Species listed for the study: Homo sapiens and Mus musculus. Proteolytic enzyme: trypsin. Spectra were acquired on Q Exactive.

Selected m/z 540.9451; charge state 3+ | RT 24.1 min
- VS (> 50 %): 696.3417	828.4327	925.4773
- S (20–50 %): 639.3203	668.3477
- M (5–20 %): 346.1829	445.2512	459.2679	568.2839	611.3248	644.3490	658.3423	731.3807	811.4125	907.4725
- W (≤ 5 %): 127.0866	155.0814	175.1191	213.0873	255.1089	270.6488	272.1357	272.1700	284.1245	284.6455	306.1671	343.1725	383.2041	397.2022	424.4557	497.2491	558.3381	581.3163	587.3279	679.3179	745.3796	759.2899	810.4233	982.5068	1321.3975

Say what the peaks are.
175.1191 (y1) | 346.1829 (y3) | 459.2679 (y4) | 587.3279 (y5) | 644.3490 (y6) | 731.3807 (y7) | 828.4327 (y8) | 925.4773 (y9) | 982.5068 (y10) | 272.1357 (b2) | 343.1725 (b3) | 497.2491 (b5) | 568.2839 (b6) | 284.6455 (b6 2+) | 639.3203 (b7) | 696.3417 (b8) | 397.2022 (b9 2+) | 810.4233 (y8-H2O) | 811.4125 (y8-NH3) | 907.4725 (y9-H2O) | 255.1089 (b2-NH3) | 679.3179 (b8-NH3) | 611.3248 (a7) | 668.3477 (a8) | 127.0866 (int PG-CO) | 155.0814 (int PG)

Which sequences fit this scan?
DRAPGAAGPPSGQIGNR
Match confidence: 0.99

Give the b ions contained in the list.
b2, b3, b5, b6, b7, b8 and b9.